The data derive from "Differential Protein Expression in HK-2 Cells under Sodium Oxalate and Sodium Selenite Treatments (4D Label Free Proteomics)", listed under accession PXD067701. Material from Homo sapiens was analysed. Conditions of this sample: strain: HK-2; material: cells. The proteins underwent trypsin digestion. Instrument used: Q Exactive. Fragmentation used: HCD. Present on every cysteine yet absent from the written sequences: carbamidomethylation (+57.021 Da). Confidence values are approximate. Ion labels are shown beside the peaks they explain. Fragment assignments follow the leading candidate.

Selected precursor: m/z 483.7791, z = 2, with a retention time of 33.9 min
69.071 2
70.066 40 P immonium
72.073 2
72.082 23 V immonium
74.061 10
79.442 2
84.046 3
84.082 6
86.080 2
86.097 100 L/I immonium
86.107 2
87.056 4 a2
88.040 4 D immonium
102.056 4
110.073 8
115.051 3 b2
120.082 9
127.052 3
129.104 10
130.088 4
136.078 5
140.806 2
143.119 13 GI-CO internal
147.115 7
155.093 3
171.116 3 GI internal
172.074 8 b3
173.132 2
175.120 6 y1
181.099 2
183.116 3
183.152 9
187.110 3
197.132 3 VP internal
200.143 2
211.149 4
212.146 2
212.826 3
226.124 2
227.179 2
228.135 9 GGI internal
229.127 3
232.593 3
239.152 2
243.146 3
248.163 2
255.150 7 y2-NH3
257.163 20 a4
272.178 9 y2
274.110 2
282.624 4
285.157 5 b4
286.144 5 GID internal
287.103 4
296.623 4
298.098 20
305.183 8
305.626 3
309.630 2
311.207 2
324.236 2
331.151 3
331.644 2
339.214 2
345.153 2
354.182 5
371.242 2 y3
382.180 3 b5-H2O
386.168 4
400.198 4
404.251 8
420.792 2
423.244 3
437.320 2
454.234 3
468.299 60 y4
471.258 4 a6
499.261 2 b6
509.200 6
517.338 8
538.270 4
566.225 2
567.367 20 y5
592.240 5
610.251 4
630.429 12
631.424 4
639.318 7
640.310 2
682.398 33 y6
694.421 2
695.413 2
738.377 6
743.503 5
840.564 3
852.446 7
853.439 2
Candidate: GGGIDVPVPR, probability 99%
Elemental formula: C42H71N13O13 | Calculated monoisotopic mass: 965.5294 Da | Backbone bonds with an ion: 8 of 9 | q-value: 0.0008 | From protein: Far upstream element-binding protein 2 (KHSRP, Q92945) | Species: Homo sapiens | Observed mass: 965.544 Da | Order taken from the database: none